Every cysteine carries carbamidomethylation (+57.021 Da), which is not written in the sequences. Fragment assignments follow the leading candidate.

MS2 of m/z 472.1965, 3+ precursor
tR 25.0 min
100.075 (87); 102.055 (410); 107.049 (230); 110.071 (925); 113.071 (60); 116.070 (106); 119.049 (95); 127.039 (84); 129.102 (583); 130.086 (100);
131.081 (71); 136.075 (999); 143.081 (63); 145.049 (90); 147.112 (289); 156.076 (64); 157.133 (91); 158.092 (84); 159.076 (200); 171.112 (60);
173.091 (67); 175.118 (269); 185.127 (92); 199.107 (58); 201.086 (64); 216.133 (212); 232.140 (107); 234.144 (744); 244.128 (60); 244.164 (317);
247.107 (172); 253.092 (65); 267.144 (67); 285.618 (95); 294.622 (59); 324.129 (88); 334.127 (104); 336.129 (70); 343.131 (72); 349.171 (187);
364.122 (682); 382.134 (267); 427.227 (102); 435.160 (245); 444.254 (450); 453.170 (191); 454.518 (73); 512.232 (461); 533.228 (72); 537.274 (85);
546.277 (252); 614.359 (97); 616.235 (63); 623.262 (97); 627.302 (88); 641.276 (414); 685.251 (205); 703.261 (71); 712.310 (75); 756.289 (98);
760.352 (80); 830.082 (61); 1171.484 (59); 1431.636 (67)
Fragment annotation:
Imm-Y	136.075
Imm-H	110.071
y2	234.144
b3-H2O	364.122
y1-H2O	129.102
y4	512.232
y5	641.276
a1	102.055
y1	147.112
b3	382.134
b4-H2O	435.160
y2-H2O	216.133
b6-H2O	685.251
int(SA)	159.076
b4	453.170
y3	349.171
y1-NH3	130.086
b7-H2O	756.289
y5-H2O	623.262
int(DHA)	324.129
y6	712.310
b6-H2O^2	343.131
b6	703.261
int(SA-CO)	131.081
int(AE-CO)	173.091
int(DH)	253.092
int(AE)	201.086
b5	616.235
Candidates: {"EDHAYSAEYDSK": "confident, 99%"}
Modifications: none; Calculated mass: 1413.5685 Da; From protein: Bm5037 (Bm5037, A0A0H5SSD3); Organism: Brugia malayi; Precursor neutral mass: 1413.568 Da; Residues whose order the peaks leave open: E1-H3

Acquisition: The sample was taken from Brugia malayi. Sample details: material: whole worms; time: adult female; treatment: PNGase F deglycosylation in 18O water; extract: total tryptic peptides (no enrichment). Proteolysis was carried out with trypsin. The measurements used Q Exactive as the mass spectrometer and HCD for fragmentation.